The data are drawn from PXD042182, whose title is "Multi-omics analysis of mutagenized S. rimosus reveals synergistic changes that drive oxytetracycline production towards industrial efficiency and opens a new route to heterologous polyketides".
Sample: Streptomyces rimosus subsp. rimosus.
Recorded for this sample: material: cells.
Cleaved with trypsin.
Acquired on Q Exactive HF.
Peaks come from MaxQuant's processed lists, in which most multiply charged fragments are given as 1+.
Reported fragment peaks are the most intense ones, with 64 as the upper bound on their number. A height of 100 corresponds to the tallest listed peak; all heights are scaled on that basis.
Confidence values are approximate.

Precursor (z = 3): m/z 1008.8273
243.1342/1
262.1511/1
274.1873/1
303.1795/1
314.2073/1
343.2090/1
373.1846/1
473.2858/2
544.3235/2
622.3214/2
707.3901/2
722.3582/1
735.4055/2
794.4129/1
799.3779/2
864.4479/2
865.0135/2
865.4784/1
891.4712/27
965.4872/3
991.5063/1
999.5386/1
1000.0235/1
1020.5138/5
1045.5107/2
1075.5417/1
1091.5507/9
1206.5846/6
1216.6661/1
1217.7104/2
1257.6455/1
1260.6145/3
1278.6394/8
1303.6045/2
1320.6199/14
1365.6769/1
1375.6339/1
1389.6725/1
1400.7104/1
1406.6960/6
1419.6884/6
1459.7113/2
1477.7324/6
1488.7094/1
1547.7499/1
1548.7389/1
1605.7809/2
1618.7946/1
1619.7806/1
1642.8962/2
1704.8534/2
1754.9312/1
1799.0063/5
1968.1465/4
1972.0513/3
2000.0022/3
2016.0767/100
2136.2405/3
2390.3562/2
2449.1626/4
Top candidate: IEELHLETQNAQAQVNDAEPSYAGLGAR (0.99)
Calculated mass: 3023.4585 Da | Precursor error: +0.5 ppm | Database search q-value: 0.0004 | Source protein: Chromosome partition protein Smc (smc2, A0ABY3YY89) | Neutral mass: 3023.460 Da | Residues the ladder does not order: I1-E2, E3-H5, Q9-A11, G24-L25, G26-R28
Assignments:
243.13  b2
303.18  y3
473.29  y5
544.32  y6
622.32  b5
707.39  y7
735.41  b6
794.41  y8
864.45  b7
891.47  y9
965.49  b8
1020.51  y10
1075.54  b9-H2O
1091.55  y11
1206.58  y12
1260.61  b11-H2O
1278.64  b11
1303.60  y13-NH3
1320.62  y13
1389.67  b12-NH3
1406.70  b12
1419.69  y14
1459.71  b13-H2O
1477.73  b13
1547.75  y15
1605.78  b14
1618.79  y16
1704.85  b15